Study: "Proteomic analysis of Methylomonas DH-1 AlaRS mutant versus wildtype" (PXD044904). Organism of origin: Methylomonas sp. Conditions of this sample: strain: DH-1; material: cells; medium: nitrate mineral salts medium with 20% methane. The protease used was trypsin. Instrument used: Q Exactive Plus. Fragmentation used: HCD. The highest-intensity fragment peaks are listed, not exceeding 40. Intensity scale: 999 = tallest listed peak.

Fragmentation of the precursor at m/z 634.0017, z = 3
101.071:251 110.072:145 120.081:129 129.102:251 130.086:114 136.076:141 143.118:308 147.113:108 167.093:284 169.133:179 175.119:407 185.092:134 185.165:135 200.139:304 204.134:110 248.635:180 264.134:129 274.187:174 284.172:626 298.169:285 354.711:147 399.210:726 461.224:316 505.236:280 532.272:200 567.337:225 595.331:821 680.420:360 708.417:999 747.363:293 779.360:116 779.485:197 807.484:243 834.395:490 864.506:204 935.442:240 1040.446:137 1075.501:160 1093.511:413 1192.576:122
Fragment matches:
175.12  y1
505.24  y4
747.36  y6
834.40  y7
935.44  y8
1093.51  y10
1192.58  y11
399.21  b3
248.64  b4^2
595.33  b5
298.17  b5^2
708.42  b6
354.71  b6^2
807.48  b7
864.51  b8
1075.50  y10-H2O
567.34  a5
680.42  a6
779.49  a7
101.07  immonium Q
Best hit: (cam)-RGQPVLVGTTSIENSER 0.75